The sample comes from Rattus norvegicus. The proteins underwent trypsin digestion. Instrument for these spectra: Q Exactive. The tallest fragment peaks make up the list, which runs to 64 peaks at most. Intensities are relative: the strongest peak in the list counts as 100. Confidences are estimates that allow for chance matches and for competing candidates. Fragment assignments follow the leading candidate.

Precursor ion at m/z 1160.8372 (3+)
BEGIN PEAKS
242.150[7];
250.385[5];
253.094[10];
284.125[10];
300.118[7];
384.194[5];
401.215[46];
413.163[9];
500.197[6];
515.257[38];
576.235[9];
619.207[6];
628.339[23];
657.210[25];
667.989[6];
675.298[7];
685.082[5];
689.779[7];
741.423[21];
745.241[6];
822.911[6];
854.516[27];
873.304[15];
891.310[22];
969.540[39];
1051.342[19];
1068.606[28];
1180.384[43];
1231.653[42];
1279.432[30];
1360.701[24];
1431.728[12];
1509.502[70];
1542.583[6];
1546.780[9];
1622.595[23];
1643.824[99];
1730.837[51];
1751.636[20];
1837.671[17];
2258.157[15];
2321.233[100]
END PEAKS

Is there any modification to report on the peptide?
Yes, carbamidomethylation on C9.

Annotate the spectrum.
401.22 y3, 515.26 y4, 628.34 y5, 741.42 y6, 854.52 y7, 969.54 y8, 1068.61 y9, 1231.65 y10, 1360.70 y11, 1431.73 y12, 1546.78 y13, 1643.82 y14, 1730.84 y15, 253.09 b2, 657.21 b6, 891.31 b8, 1051.34 b9, 1180.38 b10, 1279.43 b11, 1509.50 b13, 1622.60 b14, 1837.67 b16, 384.19 y3-NH3, 873.30 b8-H2O, 242.15 int IQ, 284.13 int PDA, 300.12 int SPD, 413.16 int PDAE, 675.30 int PDAEYV

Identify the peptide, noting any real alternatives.
HDDSSDSFC[+57.0215]EVDDIQSPDAEYVDLLLNPER
Assignment confidence: confident

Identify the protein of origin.
ERO1-like protein alpha (Ero1a, Q8R4A1), residues 157 to 186.

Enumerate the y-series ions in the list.
y3, y4, y5, y6, y7, y8, y9, y10, y11, y12, y13, y14 and y15.

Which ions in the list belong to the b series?
b2, b6, b8, b9, b10, b11, b13, b14 and b16.